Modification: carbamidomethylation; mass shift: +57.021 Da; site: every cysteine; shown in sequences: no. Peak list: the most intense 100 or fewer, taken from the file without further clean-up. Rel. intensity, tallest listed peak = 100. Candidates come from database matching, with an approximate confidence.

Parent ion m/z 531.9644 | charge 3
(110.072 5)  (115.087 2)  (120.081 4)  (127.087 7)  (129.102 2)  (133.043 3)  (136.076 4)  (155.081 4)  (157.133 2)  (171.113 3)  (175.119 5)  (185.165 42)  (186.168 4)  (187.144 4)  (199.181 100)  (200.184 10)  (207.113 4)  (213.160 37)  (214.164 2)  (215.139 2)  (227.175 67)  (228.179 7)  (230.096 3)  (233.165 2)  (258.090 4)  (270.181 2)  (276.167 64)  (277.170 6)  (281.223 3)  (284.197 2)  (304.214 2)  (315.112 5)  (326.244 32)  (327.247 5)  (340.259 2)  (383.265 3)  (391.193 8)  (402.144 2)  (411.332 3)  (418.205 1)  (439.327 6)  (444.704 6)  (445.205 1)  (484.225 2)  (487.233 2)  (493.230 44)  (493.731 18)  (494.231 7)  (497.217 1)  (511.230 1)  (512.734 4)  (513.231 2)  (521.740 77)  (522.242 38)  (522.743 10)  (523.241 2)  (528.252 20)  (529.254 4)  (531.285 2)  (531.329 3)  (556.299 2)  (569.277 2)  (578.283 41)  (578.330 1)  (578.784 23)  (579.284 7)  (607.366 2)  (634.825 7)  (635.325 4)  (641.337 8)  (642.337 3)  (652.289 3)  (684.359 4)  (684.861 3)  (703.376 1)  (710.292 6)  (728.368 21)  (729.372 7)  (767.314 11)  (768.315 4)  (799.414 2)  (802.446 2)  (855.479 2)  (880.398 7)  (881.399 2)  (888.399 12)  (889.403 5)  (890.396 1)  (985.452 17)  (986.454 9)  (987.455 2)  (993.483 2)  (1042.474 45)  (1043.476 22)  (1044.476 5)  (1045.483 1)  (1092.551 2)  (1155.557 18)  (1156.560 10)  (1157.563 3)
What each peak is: 175.119: y1 +R; 276.167: y2 +T; 391.193: y3 +D; 528.252: y4 +H; 641.337: y5 +I; 728.368: y6 +S; 888.399: y7 +C; 444.704: y7 2+; 985.452: y8 +P; 493.230: y8 2+; 1042.474: y9 +G; 521.740: y9 2+; 1155.557: y10 +I; 578.283: y10 2+; 634.825: y11 2+ +I; 684.359: y12 2+ +V; 227.175: b2 +LI; 326.244: b3 +V; 439.327: b4 +I; 511.230: y4-NH3; 484.225: y8-H2O 2+; 512.734: y9-H2O 2+; 569.277: y10-H2O 2+; 199.181: a2; 411.332: a4; 127.087: int(GP-CO); 155.081: int(GP); 171.113: int(IG); 185.165: int(IV-CO); 213.160: int(IV); 230.096: int(PC-CO); 258.090: int(PC); 284.197: int(IIG); 315.112: int(GPC); 383.265: int(VIIG); 402.144: int(GPCS); 710.292: int(PCSIHD); 110.072: imm(H); 133.043: imm(C(cam)); 186.168: int(IV-CO) M+1; 200.184: a2 M+1; 214.164: int(IV) M+1; 228.179: b2 M+1; 277.170: y2 M+1; 327.247: b3 M+1; 445.205: y7 2+ M+1; 493.731: y8 2+ M+1; 494.231: y8 2+ M+2; 522.242: y9 2+ M+1; 522.743: y9 2+ M+2; 523.241: y9 2+ M+3; 529.254: y4 M+1; 578.784: y10 2+ M+1; 579.284: y10 2+ M+2; 635.325: y11 2+ M+1; 642.337: y5 M+1; 684.861: y12 2+ M+1; 729.372: y6 M+1; 889.403: y7 M+1; 986.454: y8 M+1; 987.455: y8 M+2; 1043.476: y9 M+1; 1044.476: y9 M+2; 1045.483: y9 M+3; 1156.560: y10 M+1; 1157.563: y10 M+2
Proposed sequence: LIVIIGPCSIHDTR (99%)
Explained intensity: 91%; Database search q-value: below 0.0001; Observed mass: 1592.871 Da; Residues the ladder does not order: none

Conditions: The biological source of the sample is Cupriavidus necator H16. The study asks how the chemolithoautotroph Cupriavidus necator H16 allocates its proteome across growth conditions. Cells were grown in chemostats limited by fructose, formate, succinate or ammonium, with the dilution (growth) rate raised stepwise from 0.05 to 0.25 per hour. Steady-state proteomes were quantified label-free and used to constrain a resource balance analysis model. Conditions of this sample: strain: H16 (DSM 428); genome: GCA_000009285.2; material: whole cells; setting: chemostat steady state; medium: minimal medium, ammonium limitation (fructose carbon source); dilution rate: 0.20 per hour. The digestion used trypsin. Fragmentation: HCD; instrument: Q Exactive HF.